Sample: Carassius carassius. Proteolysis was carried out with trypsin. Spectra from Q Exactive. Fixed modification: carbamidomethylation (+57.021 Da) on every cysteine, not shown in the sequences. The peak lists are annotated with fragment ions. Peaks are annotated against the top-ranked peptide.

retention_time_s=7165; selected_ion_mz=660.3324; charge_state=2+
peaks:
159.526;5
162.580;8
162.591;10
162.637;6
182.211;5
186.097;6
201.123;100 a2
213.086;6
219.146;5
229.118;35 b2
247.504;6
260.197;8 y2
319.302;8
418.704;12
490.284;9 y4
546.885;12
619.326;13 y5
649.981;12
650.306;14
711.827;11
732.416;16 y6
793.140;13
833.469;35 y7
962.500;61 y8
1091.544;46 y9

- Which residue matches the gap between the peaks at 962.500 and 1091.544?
  That is a gap of 129.044, so it matches glutamate (E) (residue mass 129.043).

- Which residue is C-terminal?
  Lysine, i.e. K.

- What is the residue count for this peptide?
  Residue count: 11.

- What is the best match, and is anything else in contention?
  DLEETLETELK
Chance of being right: 99%